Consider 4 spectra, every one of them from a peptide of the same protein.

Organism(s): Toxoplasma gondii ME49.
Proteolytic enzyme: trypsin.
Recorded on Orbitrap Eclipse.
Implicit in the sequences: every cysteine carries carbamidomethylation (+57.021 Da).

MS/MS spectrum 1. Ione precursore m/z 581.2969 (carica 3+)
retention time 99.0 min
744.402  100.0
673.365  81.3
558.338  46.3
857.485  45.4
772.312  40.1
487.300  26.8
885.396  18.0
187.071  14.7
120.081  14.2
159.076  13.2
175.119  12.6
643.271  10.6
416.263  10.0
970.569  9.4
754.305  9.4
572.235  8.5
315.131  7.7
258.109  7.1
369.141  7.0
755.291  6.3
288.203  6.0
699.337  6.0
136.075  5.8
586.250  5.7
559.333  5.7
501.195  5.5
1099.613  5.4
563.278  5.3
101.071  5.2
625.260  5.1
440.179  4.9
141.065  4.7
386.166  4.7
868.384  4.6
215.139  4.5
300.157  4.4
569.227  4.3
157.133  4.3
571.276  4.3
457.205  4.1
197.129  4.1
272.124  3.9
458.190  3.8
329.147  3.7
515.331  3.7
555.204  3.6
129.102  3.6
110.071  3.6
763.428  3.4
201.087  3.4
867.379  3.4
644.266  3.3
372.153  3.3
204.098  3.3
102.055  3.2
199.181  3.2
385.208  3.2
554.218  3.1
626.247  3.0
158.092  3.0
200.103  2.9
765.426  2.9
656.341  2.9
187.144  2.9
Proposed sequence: DAQGEAAEILADAAQLR - 99%
Ions assigned: 101.07 imm Q; 102.06 imm E; 158.09 y1-NH3; 159.08 a2; 175.12 y1; 187.07 b2; 200.10 int. AQ; 201.09 int. EA; 258.11 int. GEA; 272.12 int. EAA; 288.20 y2; 300.16 int. LAD; 315.13 b3; 329.15 int. GEAA; 372.15 b4; 385.21 int. AAEI; 386.17 int. AQGE; 416.26 y3; 487.30 y4; 501.20 b5; 554.22 b6-H2O; 555.20 b6-NH3; 558.34 y5; 572.24 b6; 625.26 b7-H2O; 626.25 b7-NH3; 643.27 b7; 656.34 y6-NH3; 673.37 y6; 744.40 y7; 754.31 b8-H2O; 755.29 b8-NH3; 772.31 b8; 857.49 y8; 867.38 b9-H2O; 885.40 b9; 970.57 y9; 1099.61 y10

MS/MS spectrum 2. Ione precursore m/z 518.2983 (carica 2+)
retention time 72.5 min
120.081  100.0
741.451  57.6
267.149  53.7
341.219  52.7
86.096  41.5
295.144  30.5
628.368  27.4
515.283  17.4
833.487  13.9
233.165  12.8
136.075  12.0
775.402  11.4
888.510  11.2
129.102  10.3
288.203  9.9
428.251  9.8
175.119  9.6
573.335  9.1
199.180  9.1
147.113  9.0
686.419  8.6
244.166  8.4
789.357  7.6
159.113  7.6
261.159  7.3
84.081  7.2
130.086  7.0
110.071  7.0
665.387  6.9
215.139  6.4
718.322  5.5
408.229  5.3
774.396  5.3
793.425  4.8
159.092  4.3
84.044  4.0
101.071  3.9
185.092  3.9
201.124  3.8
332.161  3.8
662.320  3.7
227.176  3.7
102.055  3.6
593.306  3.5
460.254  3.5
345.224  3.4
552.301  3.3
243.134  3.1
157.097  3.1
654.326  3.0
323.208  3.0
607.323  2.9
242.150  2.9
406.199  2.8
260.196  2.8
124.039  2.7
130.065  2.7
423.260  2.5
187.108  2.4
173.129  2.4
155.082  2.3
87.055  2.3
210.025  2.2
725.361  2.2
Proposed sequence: FFLISSPPK - 99%
Ions assigned: 84.08 imm K-NH3; 86.10 imm L/I; 120.08 imm F; 129.10 y1-H2O; 130.09 y1-NH3; 147.11 y1; 157.10 int. SP-CO; 173.13 int. IS-CO; 185.09 int. SP; 199.18 int. LI-CO; 201.12 int. IS; 227.18 int. LI; 233.17 int. FL-CO; 244.17 y2; 261.16 int. FL; 267.15 a2; 295.14 b2; 323.21 y3-H2O; 341.22 y3; 408.23 b3; 428.25 y4; 515.28 y5; 628.37 y6; 741.45 y7

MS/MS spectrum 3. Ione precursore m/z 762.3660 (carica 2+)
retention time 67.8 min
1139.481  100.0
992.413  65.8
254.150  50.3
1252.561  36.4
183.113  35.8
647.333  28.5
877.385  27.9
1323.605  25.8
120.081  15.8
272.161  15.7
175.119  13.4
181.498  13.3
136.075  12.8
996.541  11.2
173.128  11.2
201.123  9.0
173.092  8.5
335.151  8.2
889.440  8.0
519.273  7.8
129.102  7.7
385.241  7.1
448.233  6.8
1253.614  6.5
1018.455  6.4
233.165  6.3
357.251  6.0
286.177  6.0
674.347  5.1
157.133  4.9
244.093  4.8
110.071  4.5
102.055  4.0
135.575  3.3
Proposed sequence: VTALFDDDQALCR - 99%
Ions assigned: 120.08 imm F; 173.09 int. TA; 173.13 a2; 175.12 y1; 183.11 b2-H2O; 201.12 b2; 244.09 int. DQ; 254.15 b3-H2O; 272.16 b3; 286.18 int. TAL; 335.15 y2; 357.25 a4; 385.24 b4; 448.23 y3; 519.27 y4; 647.33 b6; 877.39 b8; 992.41 y8; 1139.48 y9; 1252.56 y10; 1323.61 y11

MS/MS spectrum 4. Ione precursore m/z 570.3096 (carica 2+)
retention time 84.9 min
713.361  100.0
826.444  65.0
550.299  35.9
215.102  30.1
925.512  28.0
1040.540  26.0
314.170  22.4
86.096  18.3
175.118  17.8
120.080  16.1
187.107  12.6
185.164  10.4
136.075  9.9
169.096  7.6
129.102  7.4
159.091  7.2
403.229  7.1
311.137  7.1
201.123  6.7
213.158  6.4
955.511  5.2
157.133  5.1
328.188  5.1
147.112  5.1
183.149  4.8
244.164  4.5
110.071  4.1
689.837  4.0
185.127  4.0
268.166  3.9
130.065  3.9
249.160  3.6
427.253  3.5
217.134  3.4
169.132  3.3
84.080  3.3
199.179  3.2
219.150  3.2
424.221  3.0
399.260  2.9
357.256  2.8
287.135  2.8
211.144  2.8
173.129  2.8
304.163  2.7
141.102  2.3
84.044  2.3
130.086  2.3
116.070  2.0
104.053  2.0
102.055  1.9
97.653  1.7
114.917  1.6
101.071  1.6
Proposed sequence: VDVLYFVER - 99%
Ions assigned: 84.04 imm E-H2O; 86.10 imm L/I; 102.06 imm E; 120.08 imm F; 136.08 imm Y; 175.12 y1; 185.16 int. VL-CO; 187.11 a2; 213.16 int. VL; 215.10 b2; 287.14 y2-NH3; 304.16 y2; 311.14 int. YF; 314.17 b3; 328.19 int. DVL; 399.26 a4; 403.23 y3; 424.22 int. LYF; 427.25 b4; 550.30 y4; 713.36 y5; 826.44 y6; 925.51 y7; 1040.54 y8

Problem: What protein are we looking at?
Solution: Cyclic nucleotide-binding domain-containing protein (TGME49_295850, A0A125YQM1).